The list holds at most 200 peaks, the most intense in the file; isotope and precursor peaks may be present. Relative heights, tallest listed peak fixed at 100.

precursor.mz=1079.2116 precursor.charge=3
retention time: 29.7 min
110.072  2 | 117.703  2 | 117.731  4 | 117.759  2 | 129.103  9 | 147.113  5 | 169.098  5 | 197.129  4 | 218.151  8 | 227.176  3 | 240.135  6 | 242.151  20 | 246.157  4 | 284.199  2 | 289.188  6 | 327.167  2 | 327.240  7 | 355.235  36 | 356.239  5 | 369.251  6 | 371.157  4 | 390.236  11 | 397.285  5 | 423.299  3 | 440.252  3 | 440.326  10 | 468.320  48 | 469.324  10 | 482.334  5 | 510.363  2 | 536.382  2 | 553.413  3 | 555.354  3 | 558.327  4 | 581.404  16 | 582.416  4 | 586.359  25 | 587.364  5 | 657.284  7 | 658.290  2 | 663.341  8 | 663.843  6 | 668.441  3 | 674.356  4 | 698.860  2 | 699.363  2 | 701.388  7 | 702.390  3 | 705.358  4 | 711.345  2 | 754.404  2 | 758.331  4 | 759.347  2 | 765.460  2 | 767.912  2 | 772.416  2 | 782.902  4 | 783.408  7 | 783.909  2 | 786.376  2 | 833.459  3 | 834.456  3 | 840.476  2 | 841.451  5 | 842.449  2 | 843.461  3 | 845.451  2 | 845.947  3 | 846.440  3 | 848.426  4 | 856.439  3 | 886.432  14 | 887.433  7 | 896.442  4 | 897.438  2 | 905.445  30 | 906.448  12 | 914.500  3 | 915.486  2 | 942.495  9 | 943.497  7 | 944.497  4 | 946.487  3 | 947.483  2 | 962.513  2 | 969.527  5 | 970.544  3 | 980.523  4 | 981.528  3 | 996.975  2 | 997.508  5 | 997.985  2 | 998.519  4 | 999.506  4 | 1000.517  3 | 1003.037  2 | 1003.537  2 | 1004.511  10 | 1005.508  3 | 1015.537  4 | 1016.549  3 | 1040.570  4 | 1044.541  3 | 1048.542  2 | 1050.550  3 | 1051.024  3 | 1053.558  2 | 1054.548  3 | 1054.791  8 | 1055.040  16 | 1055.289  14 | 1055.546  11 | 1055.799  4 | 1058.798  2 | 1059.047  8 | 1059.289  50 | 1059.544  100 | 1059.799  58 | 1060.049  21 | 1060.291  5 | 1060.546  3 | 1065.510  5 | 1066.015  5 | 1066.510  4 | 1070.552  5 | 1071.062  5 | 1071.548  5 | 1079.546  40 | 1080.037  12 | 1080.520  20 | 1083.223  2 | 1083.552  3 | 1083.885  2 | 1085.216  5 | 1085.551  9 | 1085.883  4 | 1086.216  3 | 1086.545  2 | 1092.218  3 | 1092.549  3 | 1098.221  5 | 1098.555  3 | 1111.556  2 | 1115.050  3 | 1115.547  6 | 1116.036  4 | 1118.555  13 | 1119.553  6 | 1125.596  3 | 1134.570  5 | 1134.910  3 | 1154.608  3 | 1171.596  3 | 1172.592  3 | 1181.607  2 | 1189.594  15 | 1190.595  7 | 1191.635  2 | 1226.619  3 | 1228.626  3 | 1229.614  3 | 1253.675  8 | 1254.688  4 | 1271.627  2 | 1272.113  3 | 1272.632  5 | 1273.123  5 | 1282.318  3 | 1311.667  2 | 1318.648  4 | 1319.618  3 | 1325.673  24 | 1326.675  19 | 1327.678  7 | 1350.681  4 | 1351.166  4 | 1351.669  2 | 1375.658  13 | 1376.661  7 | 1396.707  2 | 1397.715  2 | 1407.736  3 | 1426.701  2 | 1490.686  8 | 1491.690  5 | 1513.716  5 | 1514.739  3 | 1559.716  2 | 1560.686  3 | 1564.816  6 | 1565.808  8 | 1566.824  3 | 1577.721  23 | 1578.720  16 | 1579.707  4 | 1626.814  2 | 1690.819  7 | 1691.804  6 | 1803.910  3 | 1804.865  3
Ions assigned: y2 (246.157), y6 (674.356), y8 (886.432), y9 (999.506), y10 (1070.552), y11 (1171.596), y12 (1228.626), y13 (1325.673), y13^2+ (663.341), y14 (1396.707), y14^2+ (698.860), y16 (1564.816), y16^2+ (782.902), y28^2+ (1318.648), b3 (284.199), b7 (701.388), b8 (772.416), b9 (843.461), b10 (914.500), b11 (1015.537), b8-H2O (754.404), b13-H2O (1181.607), y13^2+ 13C (663.843), y14^2+ 13C (699.363), b7 13C (702.390), y16^2+ 13C (783.408), y16^2+ 13C2 (783.909), y8 13C (887.433), y9 13C (1000.517), b11 13C (1016.549), y10 13C (1071.548), y11 13C (1172.592), y13 13C (1326.675), y13 13C2 (1327.678), y14 13C (1397.715), y16 13C (1565.808), y16 13C2 (1566.824)
Peptide: VLATQSTAAATPSADSAQPAAPGTALPDALEDAR (confidence 0.90)
Mods: none
Molecular formula: C136H223N39O52
Calculated monoisotopic mass: 3234.6004 Da
Precursor error: +3.9 ppm
Intensity explained: 14%
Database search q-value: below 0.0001
Source protein: Glycoside hydrolase family 57 N-terminal domain-containing protein (DVU_2472, Q728Y0)
Species: Nitratidesulfovibrio vulgaris
Measured neutral mass: 3234.613 Da
Residues whose order the peaks leave open: V1-A3, T4-S6, P12-Q18, P19-A20, P27-D28, A29-D32, A33-R34
Probable second peptide in the scan: AAVILISDGEANVGM[+15.9949]DPVTAAK [z=2] - y1 (147.113), y2 (218.151), b3 (242.151), y3 (289.188), b4 (355.235), y4 (390.236), b5 (468.320), b6 (581.404), y6 (586.359), b7 (668.441), y8 (848.426), y9 (905.445), b10 (969.527), y10 (1004.511), b11 (1040.570), y11 (1118.555), b12 (1154.608), y12 (1189.594), b13 (1253.675), y14 (1375.658), y15 (1490.686), y16 (1577.721)

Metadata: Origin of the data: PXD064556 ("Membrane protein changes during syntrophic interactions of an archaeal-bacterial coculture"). Species listed for the study: Nitratidesulfovibrio vulgaris str. Hildenborough and Methanococcus maripaludis S2. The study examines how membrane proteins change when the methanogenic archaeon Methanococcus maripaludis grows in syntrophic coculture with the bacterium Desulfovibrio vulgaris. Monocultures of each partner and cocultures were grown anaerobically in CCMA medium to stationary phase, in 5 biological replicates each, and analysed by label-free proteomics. Proteins were subjected to digestion with trypsin. The peptide ions were fragmented by HCD; the mass spectrometer was Orbitrap Exploris 480.